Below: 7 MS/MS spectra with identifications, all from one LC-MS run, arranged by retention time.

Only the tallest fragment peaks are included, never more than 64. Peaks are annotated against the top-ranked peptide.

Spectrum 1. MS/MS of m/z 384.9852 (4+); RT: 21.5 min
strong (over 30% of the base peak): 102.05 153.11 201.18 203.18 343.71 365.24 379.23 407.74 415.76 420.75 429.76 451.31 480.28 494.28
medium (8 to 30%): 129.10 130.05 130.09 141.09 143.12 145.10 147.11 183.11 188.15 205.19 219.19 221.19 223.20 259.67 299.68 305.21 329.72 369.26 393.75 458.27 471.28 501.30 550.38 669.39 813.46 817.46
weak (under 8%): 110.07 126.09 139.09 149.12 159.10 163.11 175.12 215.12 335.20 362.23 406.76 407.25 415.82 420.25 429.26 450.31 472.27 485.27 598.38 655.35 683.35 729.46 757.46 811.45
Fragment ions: 451.31 (y1); 550.38 (y2); 362.23 (b1); 259.67 (b2++); 343.71 (b4++); 757.46 (b5); 379.23 (b5++); 429.76 (b6++); 494.28 (b7++); 501.30 (b2-NH3); 299.68 (b3-NH3++); 669.39 (b4-NH3); 335.20 (b4-NH3++); 420.75 (b6-H2O++); 485.27 (b7-H2O++); 729.46 (a5); 102.05 (imm E); 305.21 (whole tag)
What it could be: {"(itraq8)-GRPAATEVK(itraq8)": "99%"}
Calculated mass: 1535.9245 Da
Precursor error: -8.3 ppm
Cleavages seen: 7 of 8

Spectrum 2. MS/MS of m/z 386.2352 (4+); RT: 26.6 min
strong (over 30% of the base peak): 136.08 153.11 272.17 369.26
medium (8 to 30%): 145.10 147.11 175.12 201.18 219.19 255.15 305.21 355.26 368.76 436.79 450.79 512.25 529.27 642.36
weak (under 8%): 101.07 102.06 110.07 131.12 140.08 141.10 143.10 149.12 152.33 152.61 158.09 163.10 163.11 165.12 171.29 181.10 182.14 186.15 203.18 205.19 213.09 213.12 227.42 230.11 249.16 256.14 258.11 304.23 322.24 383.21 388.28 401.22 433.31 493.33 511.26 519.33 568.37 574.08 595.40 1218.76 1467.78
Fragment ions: 175.12 (y1); 272.17 (y2); 401.22 (y3); 529.27 (y4); 642.36 (y5); 369.26 (b1++); 450.79 (b2++); 158.09 (y1-NH3); 255.15 (y2-NH3); 383.21 (y3-H2O); 511.26 (y4-H2O); 512.25 (y4-NH3); 256.14 (y4-H2O++); 230.11 (int(QE-CO)); 258.11 (int(QE)); 101.07 (imm Q); 102.06 (imm E); 136.08 (imm Y)
What it could be: {"(itraq8)-K(itraq8)YLQEPR": "99%"}
Calculated mass: 1540.9187 Da
Precursor error: -4.5 ppm
Cleavages seen: 6 of 6

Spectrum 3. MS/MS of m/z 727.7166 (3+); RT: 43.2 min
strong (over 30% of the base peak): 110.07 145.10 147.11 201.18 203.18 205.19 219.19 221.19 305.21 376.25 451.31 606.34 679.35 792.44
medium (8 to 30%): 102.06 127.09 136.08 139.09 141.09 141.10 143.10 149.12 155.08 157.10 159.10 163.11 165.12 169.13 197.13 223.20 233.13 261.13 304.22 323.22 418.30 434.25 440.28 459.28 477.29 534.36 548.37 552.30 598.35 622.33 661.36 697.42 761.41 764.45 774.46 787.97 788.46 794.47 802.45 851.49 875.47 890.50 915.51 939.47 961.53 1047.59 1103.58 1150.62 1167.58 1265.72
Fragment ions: 451.31 (y1); 598.35 (y2); 761.41 (y3); 434.25 (b1); 622.33 (b3); 679.35 (b4); 792.44 (b5); 939.47 (b6); 1167.58 (b8); 697.42 (y3-CH4SO); 794.47 (y4-CH4SO); 851.49 (y5-CH4SO); 875.47 (b6-CH4SO); 1103.58 (b8-CH4SO); 764.45 (a5); 102.06 (imm E); 136.08 (imm Y); 305.21 (whole tag)
What it could be: {"(itraq8)-ETSGLM(ox)LDVGPYM(ox)K(itraq8)": "99%"}
Calculated mass: 2180.1319 Da
Precursor error: -1.8 ppm
Cleavages seen: 9 of 13

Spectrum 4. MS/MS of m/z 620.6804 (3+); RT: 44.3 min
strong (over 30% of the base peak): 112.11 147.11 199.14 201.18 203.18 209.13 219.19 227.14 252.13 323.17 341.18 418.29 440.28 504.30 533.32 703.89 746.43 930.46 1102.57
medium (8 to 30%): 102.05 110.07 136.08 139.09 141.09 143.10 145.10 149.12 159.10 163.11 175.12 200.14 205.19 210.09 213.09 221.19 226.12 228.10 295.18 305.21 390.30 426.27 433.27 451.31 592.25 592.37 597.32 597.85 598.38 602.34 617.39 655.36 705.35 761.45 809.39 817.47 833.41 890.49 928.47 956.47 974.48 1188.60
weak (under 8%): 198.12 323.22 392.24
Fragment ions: 175.12 (y1); 705.35 (y7); 833.41 (y8); 930.46 (y9); 433.27 (b1); 504.30 (b2); 617.39 (b3); 746.43 (b4); 817.47 (b5); 102.05 (imm E)
What it could be: {"(itraq8)-QALEALPQLSSGADR": "90%"}
Calculated mass: 1859.0055 Da
Precursor error: +7.4 ppm
Cleavages seen: 9 of 14

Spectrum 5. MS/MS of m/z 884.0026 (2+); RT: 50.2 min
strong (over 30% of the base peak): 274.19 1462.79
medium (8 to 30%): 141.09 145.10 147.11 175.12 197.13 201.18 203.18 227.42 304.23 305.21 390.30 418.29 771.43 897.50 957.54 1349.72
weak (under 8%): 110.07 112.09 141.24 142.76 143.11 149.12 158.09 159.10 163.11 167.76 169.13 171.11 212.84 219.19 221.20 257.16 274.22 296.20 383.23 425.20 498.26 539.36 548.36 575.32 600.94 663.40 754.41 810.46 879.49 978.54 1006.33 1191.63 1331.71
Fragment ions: 175.12 (y1); 274.19 (y2); 575.32 (y5); 771.43 (y7); 957.54 (y9); 1191.63 (y11); 1349.72 (y13); 418.29 (b1); 663.40 (b4); 810.46 (b5); 897.50 (b6); 158.09 (y1-NH3); 257.16 (y2-NH3); 754.41 (y7-NH3); 1331.71 (y13-H2O); 879.49 (b6-H2O); 978.54 (b7-H2O); 390.30 (a1); 169.13 (int(VP-CO)); 197.13 (int(VP)); 383.23 (int(SVPV)); 112.09 (imm R-NH3)
What it could be: {"(itraq8)-IGTSFSVPVVSDVR": "99%"}
Calculated mass: 1765.9881 Da
Precursor error: +1.4 ppm
Cleavages seen: 9 of 13

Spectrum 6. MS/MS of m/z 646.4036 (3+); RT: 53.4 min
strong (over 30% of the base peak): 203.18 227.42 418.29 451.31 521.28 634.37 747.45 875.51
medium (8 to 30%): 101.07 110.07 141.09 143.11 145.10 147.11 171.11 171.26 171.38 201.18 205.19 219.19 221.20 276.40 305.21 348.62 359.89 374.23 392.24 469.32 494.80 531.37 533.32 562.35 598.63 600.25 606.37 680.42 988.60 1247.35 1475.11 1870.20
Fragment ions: 451.31 (y1); 680.42 (y3); 392.24 (b1); 521.28 (b2); 634.37 (b3); 747.45 (b4); 875.51 (b5); 988.60 (b6); 562.35 (y2-NH3); 606.37 (a3); 101.07 (imm Q); 305.21 (whole tag)
What it could be: {"(itraq8)-SELIQLVAVTQK(itraq8)": "90%"}
Calculated mass: 1936.1818 Da
Precursor error: +3.7 ppm
Cleavages seen: 8 of 11

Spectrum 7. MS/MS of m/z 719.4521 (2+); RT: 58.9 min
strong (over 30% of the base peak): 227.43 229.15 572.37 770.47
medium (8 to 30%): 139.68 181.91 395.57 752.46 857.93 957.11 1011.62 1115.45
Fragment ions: 229.15 (y2); 572.37 (b3); 770.47 (b5); 1011.62 (b7); 752.46 (b5-H2O)
What it could be: {"(itraq8)-GPLPTLQVVPL": "90%"}
Calculated mass: 1436.8910 Da
Precursor error: -0.9 ppm
Cleavages seen: 4 of 10

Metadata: Origin (species): Capra hircus. The sample: strain: Anhui white goat; material: ovary; itraq mix: prepubertal and pubertal ovaries. Proteolytic enzyme: trypsin. MS used: Q Exactive HF.